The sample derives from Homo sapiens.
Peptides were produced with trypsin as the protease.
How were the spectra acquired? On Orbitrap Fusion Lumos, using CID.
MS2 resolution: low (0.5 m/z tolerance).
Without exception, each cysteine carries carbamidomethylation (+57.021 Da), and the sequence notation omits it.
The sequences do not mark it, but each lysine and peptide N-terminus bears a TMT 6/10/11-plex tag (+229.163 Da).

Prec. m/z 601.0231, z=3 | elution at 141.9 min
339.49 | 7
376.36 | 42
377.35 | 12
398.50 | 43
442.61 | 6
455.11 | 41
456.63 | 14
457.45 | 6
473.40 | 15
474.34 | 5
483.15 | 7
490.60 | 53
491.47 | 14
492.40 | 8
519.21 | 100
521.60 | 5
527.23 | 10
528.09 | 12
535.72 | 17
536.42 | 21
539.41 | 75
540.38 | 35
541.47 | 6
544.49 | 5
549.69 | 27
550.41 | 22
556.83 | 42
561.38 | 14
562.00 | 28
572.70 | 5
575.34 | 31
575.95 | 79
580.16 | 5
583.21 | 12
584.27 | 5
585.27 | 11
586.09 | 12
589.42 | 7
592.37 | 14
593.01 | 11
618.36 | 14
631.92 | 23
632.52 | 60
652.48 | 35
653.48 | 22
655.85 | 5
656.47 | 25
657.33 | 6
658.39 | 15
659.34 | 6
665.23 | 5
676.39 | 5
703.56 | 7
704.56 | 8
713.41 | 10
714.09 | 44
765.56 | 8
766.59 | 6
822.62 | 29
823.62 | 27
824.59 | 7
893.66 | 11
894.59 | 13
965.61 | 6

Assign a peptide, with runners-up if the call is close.
EDAIHLAGLIYK
Confidence in the match: confident
Competing matches: n/a

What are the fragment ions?
y1+ +K 376.36
y2+ +Y 539.41
y3+ +I 652.48
y4+ +L 765.56
y5+ +G 822.62
y6+ +A 893.66
b4+ 658.39
b5++ +H 398.50
b6++ +L 455.11
b7++ +A 490.60
b8++ +G 519.21
b9++ +L 575.34
b10++ +I 631.92
b3-H2O+ 527.23
y1+ M+1 377.35
y2+ M+1 540.38
b4+ M+1 659.34

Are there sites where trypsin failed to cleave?
No.

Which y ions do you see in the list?
y1, y2, y3, y4, y5 and y6.